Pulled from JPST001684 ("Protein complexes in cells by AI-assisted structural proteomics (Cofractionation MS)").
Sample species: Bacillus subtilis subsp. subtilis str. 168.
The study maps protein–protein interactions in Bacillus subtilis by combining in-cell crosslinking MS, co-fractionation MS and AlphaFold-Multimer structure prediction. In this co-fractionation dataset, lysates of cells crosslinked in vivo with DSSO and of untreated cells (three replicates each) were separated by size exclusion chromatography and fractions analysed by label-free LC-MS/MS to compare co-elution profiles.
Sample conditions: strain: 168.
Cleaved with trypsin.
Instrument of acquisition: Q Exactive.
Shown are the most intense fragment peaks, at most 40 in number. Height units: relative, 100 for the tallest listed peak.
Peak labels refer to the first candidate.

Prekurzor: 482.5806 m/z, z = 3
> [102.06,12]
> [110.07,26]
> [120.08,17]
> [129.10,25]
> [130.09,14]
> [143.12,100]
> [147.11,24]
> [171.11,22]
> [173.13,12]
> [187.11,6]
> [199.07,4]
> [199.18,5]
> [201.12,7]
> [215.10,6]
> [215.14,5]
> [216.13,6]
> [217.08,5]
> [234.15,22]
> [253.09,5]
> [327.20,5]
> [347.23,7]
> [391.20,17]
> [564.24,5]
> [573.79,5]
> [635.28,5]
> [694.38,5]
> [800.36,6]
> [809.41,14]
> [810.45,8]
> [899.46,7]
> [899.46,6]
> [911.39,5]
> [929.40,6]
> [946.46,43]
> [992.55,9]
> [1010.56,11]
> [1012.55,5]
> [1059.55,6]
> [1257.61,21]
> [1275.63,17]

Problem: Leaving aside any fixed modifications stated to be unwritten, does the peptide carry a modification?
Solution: Negative.

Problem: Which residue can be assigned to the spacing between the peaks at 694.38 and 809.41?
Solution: Delta = 115.03; match: aspartate (D) (residue mass 115.03).

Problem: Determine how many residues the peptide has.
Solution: Length: 13 residues.

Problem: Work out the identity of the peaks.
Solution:
m/z 147.11: y1
m/z 234.15: y2
m/z 347.23: y3
m/z 694.38: y6
m/z 809.41: y7
m/z 946.46: y8
m/z 1059.55: y9
m/z 573.79: y10++
m/z 1275.63: y11
m/z 171.11: b2
m/z 129.10: y1-H2O
m/z 130.09: y1-NH3
m/z 216.13: y2-H2O
m/z 1257.61: y11-H2O
m/z 143.12: a2
m/z 173.13: internal SL-CO
m/z 199.07: internal ES-H2O
m/z 201.12: internal SL
m/z 217.08: internal ES
m/z 253.09: internal HD
m/z 102.06: imm(E)
m/z 110.07: imm(H)
m/z 120.08: imm(F)

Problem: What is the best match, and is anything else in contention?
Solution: AVESLHDAFELSK, very high, 99%

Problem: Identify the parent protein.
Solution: Aspartokinase 2 (lysC, P08495), residues 391 to 403; the same sequence is also encoded elsewhere (other genes: 1).

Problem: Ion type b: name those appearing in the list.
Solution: b2.

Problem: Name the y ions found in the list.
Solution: y1, y2, y3, y6, y7, y8, y9, y10 and y11.

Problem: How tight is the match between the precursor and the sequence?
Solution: m/z calculated: 482.5805. Resulting error: +0.1 ppm.